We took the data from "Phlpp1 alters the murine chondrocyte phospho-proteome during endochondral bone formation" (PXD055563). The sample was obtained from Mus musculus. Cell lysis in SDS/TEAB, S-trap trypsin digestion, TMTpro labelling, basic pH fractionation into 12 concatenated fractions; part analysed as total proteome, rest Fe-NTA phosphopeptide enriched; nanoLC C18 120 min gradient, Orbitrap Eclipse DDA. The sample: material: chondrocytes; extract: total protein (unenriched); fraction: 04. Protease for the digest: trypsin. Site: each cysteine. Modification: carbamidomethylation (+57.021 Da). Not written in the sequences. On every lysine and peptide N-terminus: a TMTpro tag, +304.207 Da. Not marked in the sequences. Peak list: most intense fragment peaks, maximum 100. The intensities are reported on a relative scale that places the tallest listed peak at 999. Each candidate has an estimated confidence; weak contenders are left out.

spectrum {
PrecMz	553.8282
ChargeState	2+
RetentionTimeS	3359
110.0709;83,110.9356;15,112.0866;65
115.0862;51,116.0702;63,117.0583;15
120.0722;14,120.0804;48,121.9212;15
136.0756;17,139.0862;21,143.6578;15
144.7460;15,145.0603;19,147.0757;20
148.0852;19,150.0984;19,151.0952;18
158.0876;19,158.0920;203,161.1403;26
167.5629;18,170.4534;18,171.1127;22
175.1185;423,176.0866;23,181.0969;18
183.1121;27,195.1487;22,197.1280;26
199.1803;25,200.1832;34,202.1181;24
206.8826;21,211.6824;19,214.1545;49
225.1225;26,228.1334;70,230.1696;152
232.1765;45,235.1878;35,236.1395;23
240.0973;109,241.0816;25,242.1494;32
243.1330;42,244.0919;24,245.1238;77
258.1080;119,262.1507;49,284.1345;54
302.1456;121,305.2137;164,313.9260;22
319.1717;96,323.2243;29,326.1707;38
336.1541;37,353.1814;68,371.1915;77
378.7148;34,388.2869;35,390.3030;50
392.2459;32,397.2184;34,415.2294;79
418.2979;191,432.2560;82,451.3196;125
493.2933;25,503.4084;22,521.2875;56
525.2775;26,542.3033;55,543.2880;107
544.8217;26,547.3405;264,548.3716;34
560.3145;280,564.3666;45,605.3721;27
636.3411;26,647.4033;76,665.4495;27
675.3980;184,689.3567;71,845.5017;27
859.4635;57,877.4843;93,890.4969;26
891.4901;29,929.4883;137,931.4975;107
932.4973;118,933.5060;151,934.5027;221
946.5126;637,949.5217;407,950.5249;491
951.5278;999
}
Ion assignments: 175.1185: y1 +R, 262.1507: y2 +S, 319.1717: y3 +G, 432.2560: y4 +L, 560.3145: y5 +Q, 689.3567: y6 +E, 418.2979: b1 +L, 547.3405: b2 +E, 675.3980: b3 +Q, 845.5017: b5 +LG, 158.0920: y1-NH3, 245.1238: y2-NH3, 302.1456: y3-NH3, 415.2294: y4-NH3, 542.3033: y5-H2O, 543.2880: y5-NH3, 390.3030: a1, 647.4033: a3, 544.8217: precursor-H2O++, 353.1814: internal EQL-H2O, 371.1915: internal EQL, 112.0866: imm R-NH3, 305.2137: cleaved tag
Candidate: LEQLGSR
Conf.: secure
Mods: only the fixed ones
Formula: C41[13C]7H84N12[15N]2O15
Monoisotopic mass: 1105.6416 Da
Precursor mass error: +0.2 ppm
Share of listed intensity explained: 33%